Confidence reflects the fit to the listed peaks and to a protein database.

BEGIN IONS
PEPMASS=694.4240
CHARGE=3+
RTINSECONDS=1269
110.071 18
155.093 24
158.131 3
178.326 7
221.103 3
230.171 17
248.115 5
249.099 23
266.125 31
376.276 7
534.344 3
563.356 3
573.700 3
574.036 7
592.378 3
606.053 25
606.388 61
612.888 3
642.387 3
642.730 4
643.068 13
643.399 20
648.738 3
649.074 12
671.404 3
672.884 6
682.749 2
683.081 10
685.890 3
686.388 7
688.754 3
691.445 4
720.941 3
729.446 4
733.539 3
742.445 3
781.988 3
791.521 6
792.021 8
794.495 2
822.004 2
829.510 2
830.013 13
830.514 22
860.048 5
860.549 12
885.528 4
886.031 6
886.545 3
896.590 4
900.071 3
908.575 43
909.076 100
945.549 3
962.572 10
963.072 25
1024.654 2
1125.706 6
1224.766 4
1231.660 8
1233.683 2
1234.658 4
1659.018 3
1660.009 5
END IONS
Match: HQPHK[TMT6plex]VTQYK[TMT6plex]K[TMT6plex] 0.99
Chemical formula: C87[13C]12H160N23[15N]3O22 | Precursor mass error: -0.6 ppm | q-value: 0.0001 | Residues the ladder does not order: none
Peak identities: y1 376.276 | y2 733.539 | y3 896.590 | y4 1024.654 | y5 1125.706 | y5(2+) 563.356 | y6 1224.766 | y6(2+) 612.888 | y7(2+) 791.521 | y8(2+) 860.048 | y8(3+) 573.700 | y9(2+) 908.575 | y9(3+) 606.053 | y10(3+) 648.738 | b2 266.125 | y9-17(2+) 900.071 | b2-18 248.115 | b2-17 249.099 | parent-17(3+) 688.754 | int. PHK[TMT6plex] 592.378 | int. PHK[TMT6plex]V 691.445 | H immonium 110.071 | cleaved tag 230.171 | y7(2+) M+1 792.021

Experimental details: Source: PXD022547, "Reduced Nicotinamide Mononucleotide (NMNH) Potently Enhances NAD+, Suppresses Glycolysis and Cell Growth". Sample species: Homo sapiens. Enzyme used for proteolysis: trypsin. Instrument: Orbitrap Fusion Lumos, HCD.